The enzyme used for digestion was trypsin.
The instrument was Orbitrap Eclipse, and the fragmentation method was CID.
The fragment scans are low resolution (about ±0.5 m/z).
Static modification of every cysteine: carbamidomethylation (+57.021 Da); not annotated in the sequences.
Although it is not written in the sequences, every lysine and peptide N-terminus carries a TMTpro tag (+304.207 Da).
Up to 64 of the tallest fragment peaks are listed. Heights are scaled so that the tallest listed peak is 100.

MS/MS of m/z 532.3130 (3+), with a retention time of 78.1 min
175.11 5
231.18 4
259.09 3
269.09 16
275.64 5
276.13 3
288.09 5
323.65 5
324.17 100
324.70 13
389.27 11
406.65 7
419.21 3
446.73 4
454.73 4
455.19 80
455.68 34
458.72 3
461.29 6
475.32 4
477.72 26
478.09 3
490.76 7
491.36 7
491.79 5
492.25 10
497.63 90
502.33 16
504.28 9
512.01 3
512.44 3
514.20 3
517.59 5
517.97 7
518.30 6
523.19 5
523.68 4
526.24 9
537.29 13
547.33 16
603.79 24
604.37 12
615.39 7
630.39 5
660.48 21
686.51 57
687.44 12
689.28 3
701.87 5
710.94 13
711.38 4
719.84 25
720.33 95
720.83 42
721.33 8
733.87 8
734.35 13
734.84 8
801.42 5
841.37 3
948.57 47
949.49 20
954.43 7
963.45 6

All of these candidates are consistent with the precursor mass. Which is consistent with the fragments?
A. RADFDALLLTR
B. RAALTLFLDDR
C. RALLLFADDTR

A fits best. Ion matches (b and y): 17 for A, 7 for B and 9 for C.

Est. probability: 0.99
Fragment annotation: 175.11 y1, 276.13 y2, 324.17 b3++, 389.27 y3, 455.19 b5++, 461.29 b1, 490.76 b6++, 502.33 y4, 504.28 a2, 547.33 b7++, 603.79 b8++, 615.39 y5, 630.39 b3-NH3, 660.48 b9++, 686.51 y6, 687.44 y6 iso1, 710.94 b10++, 801.42 y7, 948.57 y8, 949.49 y8 iso1